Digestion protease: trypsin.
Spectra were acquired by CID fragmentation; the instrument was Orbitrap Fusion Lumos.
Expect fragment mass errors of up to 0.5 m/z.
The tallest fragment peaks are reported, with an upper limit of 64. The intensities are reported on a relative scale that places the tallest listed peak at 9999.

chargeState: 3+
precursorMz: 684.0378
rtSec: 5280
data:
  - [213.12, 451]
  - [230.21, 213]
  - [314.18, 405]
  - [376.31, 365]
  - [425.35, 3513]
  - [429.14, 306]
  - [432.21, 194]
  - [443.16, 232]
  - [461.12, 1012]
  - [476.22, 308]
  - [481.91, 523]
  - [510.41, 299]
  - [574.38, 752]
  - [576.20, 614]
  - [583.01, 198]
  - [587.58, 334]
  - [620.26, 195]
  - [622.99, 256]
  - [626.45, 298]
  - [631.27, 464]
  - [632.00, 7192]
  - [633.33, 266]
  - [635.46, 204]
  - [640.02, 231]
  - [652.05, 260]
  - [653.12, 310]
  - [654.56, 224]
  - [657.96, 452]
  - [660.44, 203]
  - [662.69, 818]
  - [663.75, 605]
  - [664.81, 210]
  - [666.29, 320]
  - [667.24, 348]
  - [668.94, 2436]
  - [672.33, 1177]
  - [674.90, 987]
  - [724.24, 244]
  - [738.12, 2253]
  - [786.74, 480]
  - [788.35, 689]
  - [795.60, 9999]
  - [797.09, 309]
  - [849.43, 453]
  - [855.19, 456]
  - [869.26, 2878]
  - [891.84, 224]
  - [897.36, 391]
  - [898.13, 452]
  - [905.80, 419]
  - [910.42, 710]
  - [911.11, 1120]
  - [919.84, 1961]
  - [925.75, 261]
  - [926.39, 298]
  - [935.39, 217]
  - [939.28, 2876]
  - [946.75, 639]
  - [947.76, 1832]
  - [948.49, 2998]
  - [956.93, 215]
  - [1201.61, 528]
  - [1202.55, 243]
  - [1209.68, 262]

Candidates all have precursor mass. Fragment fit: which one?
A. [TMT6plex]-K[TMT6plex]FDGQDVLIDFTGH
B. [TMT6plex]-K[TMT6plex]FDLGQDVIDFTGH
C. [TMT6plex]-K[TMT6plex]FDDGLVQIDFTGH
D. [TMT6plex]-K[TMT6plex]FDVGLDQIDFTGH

It's B: [TMT6plex]-K[TMT6plex]FDLGQDVIDFTGH. b and y ions matched: 13 for A, 18 for B, 13 for C and 14 for D.

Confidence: almost certain
Marked peaks:
- y2, 213.12
- y3, 314.18
- b3^2, 425.35
- y4, 461.12
- y5, 576.20
- b1, 587.58
- b7^2, 632.00
- b8-18^2 or y6-17, 672.33
- b9^2, 738.12
- y7, 788.35
- b10^2, 795.60
- b3, 849.43
- b11^2, 869.26
- b12^2, 919.84
- b13^2, 948.49
- y11, 1201.61
- y11 13C, 1202.55